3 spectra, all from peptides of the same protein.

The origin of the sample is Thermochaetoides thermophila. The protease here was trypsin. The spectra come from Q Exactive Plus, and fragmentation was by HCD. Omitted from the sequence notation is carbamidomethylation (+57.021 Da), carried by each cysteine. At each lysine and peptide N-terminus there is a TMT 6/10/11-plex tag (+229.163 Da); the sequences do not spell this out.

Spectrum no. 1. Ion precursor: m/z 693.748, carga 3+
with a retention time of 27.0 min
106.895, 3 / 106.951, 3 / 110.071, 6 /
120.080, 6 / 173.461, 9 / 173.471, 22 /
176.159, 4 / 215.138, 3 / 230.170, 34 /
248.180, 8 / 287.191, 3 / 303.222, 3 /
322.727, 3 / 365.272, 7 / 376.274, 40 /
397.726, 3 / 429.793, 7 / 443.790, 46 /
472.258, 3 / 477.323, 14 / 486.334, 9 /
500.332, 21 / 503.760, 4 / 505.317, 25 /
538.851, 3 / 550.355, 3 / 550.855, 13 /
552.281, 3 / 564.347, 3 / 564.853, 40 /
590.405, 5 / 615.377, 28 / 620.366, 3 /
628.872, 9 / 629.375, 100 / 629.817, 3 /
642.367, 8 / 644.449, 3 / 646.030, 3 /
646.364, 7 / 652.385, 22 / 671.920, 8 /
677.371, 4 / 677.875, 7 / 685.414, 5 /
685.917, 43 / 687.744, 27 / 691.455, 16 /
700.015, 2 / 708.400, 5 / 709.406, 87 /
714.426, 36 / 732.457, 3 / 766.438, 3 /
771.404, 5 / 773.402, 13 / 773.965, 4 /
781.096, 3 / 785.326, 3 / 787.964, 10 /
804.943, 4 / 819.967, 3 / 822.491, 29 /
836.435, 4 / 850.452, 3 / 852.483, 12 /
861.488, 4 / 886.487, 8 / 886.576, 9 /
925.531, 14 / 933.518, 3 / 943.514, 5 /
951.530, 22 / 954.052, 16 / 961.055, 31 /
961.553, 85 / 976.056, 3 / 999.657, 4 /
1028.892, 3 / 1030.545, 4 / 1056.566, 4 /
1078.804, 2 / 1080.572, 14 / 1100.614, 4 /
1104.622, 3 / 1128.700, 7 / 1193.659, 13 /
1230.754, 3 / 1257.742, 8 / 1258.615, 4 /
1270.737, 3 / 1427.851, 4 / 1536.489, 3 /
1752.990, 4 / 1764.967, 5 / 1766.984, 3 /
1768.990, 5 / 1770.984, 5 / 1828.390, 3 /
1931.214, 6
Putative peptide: GKLELEELGFEK (prob. 99%)
Assignments: 376.274: y1 +K | 505.317: y2 +E | 652.385: y3 +F | 709.406: y4 +G | 822.491: y5 +L | 951.530: y6 +E | 1080.572: y7 +E | 1193.659: y8 +L | 287.191: b1 +G | 644.449: b2 +K | 322.727: b2++ | 886.576: b4 +LE | 443.790: b4++ | 999.657: b5 +L | 500.332: b5++ | 1128.700: b6 +E | 564.853: b6++ | 1257.742: b7 +E | 629.375: b7++ | 685.917: b8++ +L | 1427.851: b9 +G | 714.426: b9++ | 787.964: b10++ +F | 852.483: b11++ +E | 933.518: y6-H2O | 620.366: b7-H2O++ | 687.744: precursor-H2O+++ | 120.080: imm(F) | 230.170: tag ion

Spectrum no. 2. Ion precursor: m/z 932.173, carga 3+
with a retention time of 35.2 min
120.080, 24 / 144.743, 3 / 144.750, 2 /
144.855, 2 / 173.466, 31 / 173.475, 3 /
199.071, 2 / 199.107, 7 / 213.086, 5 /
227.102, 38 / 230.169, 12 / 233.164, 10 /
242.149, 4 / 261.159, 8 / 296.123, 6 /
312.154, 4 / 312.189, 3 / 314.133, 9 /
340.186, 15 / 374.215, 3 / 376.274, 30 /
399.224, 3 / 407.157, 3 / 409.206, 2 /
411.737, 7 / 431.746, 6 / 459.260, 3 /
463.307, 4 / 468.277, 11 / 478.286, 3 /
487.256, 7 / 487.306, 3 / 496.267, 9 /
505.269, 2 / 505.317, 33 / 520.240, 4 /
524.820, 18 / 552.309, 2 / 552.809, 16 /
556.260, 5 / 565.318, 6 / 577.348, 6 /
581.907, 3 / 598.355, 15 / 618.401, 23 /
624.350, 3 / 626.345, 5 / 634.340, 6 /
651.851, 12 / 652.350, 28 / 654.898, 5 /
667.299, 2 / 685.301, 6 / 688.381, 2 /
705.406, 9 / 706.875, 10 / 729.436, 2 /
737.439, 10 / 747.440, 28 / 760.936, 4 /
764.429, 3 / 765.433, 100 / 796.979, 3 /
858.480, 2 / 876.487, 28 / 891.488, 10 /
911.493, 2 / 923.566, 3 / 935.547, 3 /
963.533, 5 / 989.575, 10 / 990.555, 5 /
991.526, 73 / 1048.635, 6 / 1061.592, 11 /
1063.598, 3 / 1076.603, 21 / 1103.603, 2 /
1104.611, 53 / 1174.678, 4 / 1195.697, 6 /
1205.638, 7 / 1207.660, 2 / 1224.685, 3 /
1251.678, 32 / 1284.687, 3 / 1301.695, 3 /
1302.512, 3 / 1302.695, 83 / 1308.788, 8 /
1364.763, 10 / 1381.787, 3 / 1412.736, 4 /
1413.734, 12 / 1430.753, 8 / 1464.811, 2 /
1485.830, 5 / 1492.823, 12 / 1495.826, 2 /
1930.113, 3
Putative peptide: TFSSLPELFIQPESLEEIEK (prob. 99%)
Assignments: 376.274: y1 +K | 505.317: y2 +E | 618.401: y3 +I | 747.440: y4 +E | 876.487: y5 +E | 989.575: y6 +L | 1076.603: y7 +S | 1205.638: y8 +E | 1302.695: y9 +P | 651.851: y9++ | 1430.753: y10 +Q | 478.286: b2 +TF | 565.318: b3 +S | 652.350: b4 +S | 765.433: b5 +L | 991.526: b7 +PE | 1104.611: b8 +L | 1251.678: b9 +F | 1364.763: b10 +I | 1492.823: b11 +Q | 487.306: y2-H2O | 729.436: y4-H2O | 858.480: y5-H2O | 1284.687: y9-H2O | 1412.736: y10-H2O | 1413.734: y10-NH3 | 706.875: y10-H2O++ | 634.340: b4-H2O | 624.350: a4 | 737.439: a5 | 963.533: a7 | 199.107: internal PE-CO | 227.102: internal PE | 233.164: internal LF-CO | 242.149: internal IQ | 261.159: internal LF | 296.123: internal PES-H2O | 314.133: internal PES | 340.186: internal LPE | 487.256: internal PELF | 556.260: internal PESLE | 685.301: internal PESLEE | 120.080: imm(F) | 230.169: tag ion

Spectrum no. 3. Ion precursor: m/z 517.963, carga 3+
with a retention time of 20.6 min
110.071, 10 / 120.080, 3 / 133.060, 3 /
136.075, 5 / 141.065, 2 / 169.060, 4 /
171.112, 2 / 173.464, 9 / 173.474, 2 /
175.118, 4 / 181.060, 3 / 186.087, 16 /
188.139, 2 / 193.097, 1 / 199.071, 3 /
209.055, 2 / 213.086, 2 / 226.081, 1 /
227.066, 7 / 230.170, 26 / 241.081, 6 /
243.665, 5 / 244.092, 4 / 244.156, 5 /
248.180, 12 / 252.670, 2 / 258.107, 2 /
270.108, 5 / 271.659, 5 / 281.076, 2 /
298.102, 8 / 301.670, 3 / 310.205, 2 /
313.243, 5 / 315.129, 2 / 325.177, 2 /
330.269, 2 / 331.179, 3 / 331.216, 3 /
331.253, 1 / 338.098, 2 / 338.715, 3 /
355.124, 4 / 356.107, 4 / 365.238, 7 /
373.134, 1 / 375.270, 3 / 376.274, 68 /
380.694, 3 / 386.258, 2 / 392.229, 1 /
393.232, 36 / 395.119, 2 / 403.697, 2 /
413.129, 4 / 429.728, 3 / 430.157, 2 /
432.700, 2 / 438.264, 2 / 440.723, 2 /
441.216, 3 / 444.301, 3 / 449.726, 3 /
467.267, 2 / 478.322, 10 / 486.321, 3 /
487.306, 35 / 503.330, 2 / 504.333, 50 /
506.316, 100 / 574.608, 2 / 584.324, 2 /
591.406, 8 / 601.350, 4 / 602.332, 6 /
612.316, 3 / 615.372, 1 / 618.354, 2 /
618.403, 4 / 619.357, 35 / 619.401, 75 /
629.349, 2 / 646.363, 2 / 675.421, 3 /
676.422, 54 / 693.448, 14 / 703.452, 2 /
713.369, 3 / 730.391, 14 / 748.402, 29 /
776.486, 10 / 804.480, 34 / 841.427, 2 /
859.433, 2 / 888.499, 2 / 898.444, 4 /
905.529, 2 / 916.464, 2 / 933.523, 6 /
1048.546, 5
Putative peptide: YLLGQEDQK (prob. 99%)
Assignments: 376.274: y1 +K | 504.333: y2 +Q | 252.670: y2++ | 619.357: y3 +D | 748.402: y4 +E | 393.232: b1 +Y | 506.316: b2 +L | 619.401: b3 +L | 676.422: b4 +G | 804.480: b5 +Q | 933.523: b6 +E | 1048.546: b7 +D | 486.321: y2-H2O | 487.306: y2-NH3 | 244.156: y2-NH3++ | 601.350: y3-H2O | 602.332: y3-NH3 | 301.670: y3-NH3++ | 730.391: y4-H2O | 859.433: y5-NH3 | 429.728: y5-H2O++ | 365.238: a1 | 478.322: a2 | 591.406: a3 | 776.486: a5 | 905.529: a6 | 171.112: internal LG | 186.087: internal GQ | 244.092: internal DQ | 258.107: internal QE | 315.129: internal GQE | 355.124: internal QED-H2O | 373.134: internal QED | 430.157: internal GQED | 136.075: imm(Y) | 230.170: tag ion

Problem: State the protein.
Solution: D-arabinono-1,4-lactone oxidase (CTHT_0014270, G0S1N8, Chaetomium thermophilum).

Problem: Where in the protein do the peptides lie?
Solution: TFSSLPELFIQPESLEEIEK (41-60), YLLGQEDQK (508-516), GKLELEELGFEK (517-528).

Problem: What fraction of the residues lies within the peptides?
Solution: Covered: 41 of 543 residues = 8%.